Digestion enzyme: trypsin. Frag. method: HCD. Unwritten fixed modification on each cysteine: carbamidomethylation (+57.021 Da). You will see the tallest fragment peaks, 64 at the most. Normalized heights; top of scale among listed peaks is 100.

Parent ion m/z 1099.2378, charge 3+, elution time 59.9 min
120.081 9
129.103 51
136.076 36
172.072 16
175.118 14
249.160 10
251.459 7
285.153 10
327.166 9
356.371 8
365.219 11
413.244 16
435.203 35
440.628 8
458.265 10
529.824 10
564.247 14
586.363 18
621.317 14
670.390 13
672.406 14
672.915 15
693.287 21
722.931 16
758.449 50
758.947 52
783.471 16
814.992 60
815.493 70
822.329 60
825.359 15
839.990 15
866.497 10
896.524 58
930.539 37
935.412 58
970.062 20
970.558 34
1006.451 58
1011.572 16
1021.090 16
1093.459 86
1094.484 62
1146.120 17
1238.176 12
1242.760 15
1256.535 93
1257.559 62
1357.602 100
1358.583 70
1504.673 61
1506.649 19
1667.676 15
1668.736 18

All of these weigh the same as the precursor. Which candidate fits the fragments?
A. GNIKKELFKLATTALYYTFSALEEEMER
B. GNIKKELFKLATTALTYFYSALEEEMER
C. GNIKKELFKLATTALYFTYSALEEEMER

C: GNIKKELFKLATTALYFTYSALEEEMER. How many b and y ions does each candidate match? 22 for A, 21 for B and 25 for C.

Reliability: confident
Peak annotations: [(120.08, "immonium F"), (136.08, "immonium Y"), (172.07, "b2"), (175.12, "y1"), (285.15, "b3"), (413.24, "b4"), (435.20, "y3"), (529.82, "b9^2+"), (564.25, "y4"), (586.36, "b10^2+"), (670.39, "b6"), (672.41, "b12^2+"), (693.29, "y5"), (722.93, "b13^2+"), (758.45, "b14^2+"), (758.95, "b14^2+ isotope"), (783.47, "b7"), (814.99, "b15^2+"), (815.49, "b15^2+ isotope"), (822.33, "y6"), (825.36, "y13-H2O^2+"), (896.52, "b16^2+"), (930.54, "b8"), (935.41, "y7"), (970.06, "b17^2+"), (970.56, "b17^2+ isotope"), (1006.45, "y8"), (1011.57, "b18-H2O^2+"), (1242.76, "b11"), (1256.54, "y10"), (1357.60, "y11"), (1504.67, "y12")]